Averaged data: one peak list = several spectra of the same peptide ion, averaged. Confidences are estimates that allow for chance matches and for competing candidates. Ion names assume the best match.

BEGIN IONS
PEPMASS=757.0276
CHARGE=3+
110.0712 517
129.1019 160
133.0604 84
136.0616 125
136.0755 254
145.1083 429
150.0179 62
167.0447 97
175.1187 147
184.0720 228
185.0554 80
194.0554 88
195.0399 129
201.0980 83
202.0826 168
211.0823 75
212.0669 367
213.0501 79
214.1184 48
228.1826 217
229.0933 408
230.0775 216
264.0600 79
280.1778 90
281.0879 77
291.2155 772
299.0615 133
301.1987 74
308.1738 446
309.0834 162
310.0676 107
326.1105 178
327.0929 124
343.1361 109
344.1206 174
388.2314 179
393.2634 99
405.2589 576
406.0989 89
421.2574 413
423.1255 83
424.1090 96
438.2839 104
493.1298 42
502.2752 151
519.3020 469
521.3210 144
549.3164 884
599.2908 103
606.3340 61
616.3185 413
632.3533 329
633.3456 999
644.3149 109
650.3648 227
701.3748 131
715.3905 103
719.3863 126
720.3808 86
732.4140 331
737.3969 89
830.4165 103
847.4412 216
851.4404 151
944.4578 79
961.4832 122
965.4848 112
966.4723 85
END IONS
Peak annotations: 136.0755 -> immonium Y; 145.1083 -> cleaved tag; 184.0720 -> internal SN-18; 201.0980 -> internal NN-28; 202.0826 -> internal SN; 214.1184 -> internal VN; 229.0933 -> internal NN; 230.0775 -> internal ND; 280.1778 -> a1; 291.2155 -> y1; 308.1738 -> b1; 343.1361 -> internal NNN; 344.1206 -> internal NND; 388.2314 -> y2-17; 393.2634 -> a2; 405.2589 -> y2; 421.2574 -> b2; 502.2752 -> y3-17; 519.3020 -> y3; 521.3210 -> a3; 549.3164 -> b3; 616.3185 -> y4-17; 632.3533 -> b4-18; 633.3456 -> y4; 650.3648 -> b4; 715.3905 -> y5-17; 719.3863 -> b5-18; 720.3808 -> b5-18 M+1; 732.4140 -> y5; 737.3969 -> b5; 830.4165 -> y6-17; 847.4412 -> y6; 851.4404 -> b6; 944.4578 -> y7-17; 961.4832 -> y7; 965.4848 -> b7; 966.4723 -> b7 M+1
Sequences that fit:
* [iTRAQ4plex]-YIQTSNNNDNNDVNNNK[iTRAQ4plex] - 99%
PTMs: an iTRAQ 4-plex tag on the N-terminus and an iTRAQ 4-plex tag on K17; Calculated monoisotopic mass: 2268.0611 Da; Intensity explained: 71%; Backbone bonds with an ion: 14 of 16; Order not fixed by the main ion series: N8-N10

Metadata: The sample derives from Plasmodium falciparum. Fragmentation was done with HCD.